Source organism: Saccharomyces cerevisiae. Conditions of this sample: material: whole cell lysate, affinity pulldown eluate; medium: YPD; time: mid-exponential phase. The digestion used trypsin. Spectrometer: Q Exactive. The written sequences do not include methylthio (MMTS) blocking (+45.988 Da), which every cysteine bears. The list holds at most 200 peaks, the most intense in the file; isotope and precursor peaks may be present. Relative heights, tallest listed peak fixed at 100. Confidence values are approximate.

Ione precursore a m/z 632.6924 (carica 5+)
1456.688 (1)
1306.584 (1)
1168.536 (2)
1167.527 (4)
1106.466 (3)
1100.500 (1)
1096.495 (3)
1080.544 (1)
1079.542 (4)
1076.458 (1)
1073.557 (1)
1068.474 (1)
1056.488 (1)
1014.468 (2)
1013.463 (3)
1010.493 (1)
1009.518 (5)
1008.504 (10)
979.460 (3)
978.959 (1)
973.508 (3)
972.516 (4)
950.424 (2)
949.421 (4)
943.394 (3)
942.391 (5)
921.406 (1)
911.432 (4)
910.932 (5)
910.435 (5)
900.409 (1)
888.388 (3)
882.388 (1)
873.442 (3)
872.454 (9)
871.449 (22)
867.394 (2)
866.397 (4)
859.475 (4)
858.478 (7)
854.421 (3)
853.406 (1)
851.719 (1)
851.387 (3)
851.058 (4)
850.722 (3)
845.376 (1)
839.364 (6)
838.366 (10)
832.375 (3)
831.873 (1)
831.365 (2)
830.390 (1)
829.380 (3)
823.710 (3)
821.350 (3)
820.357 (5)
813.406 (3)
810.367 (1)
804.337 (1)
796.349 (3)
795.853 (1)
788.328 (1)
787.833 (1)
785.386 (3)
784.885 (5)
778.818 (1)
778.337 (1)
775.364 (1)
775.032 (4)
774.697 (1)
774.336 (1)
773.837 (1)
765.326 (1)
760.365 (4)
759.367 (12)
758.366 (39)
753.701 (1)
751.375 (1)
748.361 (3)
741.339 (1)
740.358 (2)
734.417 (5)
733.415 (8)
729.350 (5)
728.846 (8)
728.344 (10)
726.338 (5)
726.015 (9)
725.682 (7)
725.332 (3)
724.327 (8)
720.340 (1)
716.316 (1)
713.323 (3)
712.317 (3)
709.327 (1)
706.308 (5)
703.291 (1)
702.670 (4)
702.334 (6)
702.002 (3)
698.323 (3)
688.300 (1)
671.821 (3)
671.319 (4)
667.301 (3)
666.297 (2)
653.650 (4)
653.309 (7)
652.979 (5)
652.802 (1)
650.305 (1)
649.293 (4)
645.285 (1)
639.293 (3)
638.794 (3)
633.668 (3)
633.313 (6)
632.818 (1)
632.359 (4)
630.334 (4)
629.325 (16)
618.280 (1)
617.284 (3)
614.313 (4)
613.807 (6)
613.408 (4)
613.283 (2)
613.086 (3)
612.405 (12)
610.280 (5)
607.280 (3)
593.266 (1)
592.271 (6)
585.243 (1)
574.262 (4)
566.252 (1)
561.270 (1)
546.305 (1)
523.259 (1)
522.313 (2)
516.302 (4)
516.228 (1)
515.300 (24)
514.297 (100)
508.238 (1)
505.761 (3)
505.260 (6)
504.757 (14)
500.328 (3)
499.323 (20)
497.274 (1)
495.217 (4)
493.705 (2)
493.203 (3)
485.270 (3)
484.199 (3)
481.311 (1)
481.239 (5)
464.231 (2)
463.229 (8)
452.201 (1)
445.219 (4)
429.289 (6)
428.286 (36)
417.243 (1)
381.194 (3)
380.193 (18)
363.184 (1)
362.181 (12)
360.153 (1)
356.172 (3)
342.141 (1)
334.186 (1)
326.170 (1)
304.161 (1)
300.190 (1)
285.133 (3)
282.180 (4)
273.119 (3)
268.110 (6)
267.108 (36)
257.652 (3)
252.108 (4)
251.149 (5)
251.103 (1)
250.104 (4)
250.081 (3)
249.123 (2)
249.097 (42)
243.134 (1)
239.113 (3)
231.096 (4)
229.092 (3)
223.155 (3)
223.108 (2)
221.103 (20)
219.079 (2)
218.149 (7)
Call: EHLTEGGNM[+15.9949]AFHNHLNDFAHIEDPLER, confident, 99%
PTMs: oxidation on M9
Calculated mass: 3158.4264 Da
Backbone bonds with an ion: 24 of 26
Protein: Inorganic phosphate transporter PHO84 (PHO84, P25297)
Position in protein: 19-45
Residues whose order the peaks leave open: E1-H2, E26-R27
Explained peaks: 304.161 is y2, 417.243 is y3, 514.297 is y4, 257.652 is y4++, 629.325 is y5, 758.366 is y6, 871.449 is y7, 1008.504 is y8, 504.757 is y8++, 1079.542 is y9, 613.807 is y10++, 671.319 is y11++, 728.344 is y12++, 784.885 is y13++, 853.406 is y14++, 910.435 is y15++, 978.959 is y16++, 652.979 is y16+++, 702.002 is y17+++, 725.682 is y18+++, 774.697 is y19+++, 850.722 is y22+++, 267.108 is b2, 380.193 is b3, 481.239 is b4, 610.280 is b5, 667.301 is b6, 724.327 is b7, 838.366 is b8, 493.203 is b9++, 1076.458 is b19++, 497.274 is y4-NH3, 740.358 is y6-H2O, 741.339 is y6-NH3, 854.421 is y7-NH3, 249.097 is b2-H2O, 362.181 is b3-H2O, 463.229 is b4-H2O, 592.271 is b5-H2O, 649.293 is b6-H2O, 706.308 is b7-H2O, 820.357 is b8-H2O, 921.406 is b9-CH4SO, 484.199 is b9-H2O++, 239.113 is a2, 810.367 is a8, 219.079 is internal-M[+15.9949]A, 223.155 is internal-HL-CO, 229.092 is internal-GGN, 231.096 is internal-TE, 243.134 is internal-IE, 251.149 is internal-HL, 252.108 is internal-HN, 285.133 is internal-FH, 326.170 is internal-DPL, 356.172 is internal-AFH, 495.217 is internal-HIED, 268.110 is b2 13C, 363.184 is b3-H2O 13C, 381.194 is b3 13C, 464.231 is b4-H2O 13C, 493.705 is b9++ 13C, 505.260 is y8++ 13C, 505.761 is y8++ 13C2, 515.300 is y4 13C, 516.302 is y4 13C2, 614.313 is y10++ 13C, 630.334 is y5 13C, 653.309 is y16+++ 13C, 653.650 is y16+++ 13C2, 671.821 is y11++ 13C, 702.334 is y17+++ 13C, 702.670 is y17+++ 13C2, 725.332 is b7 13C, 726.015 is y18+++ 13C, 728.846 is y12++ 13C, 729.350 is y12++ 13C2, 759.367 is y6 13C, 760.365 is y6 13C2, 775.032 is y19+++ 13C, 775.364 is y19+++ 13C2, 785.386 is y13++ 13C, 839.364 is b8 13C, 851.058 is y22+++ 13C, 851.387 is y22+++ 13C2, 851.719 is y22+++ 13C3, 872.454 is y7 13C, 910.932 is y15++ 13C, 911.432 is y15++ 13C2, 979.460 is y16++ 13C, 1080.544 is y9 13C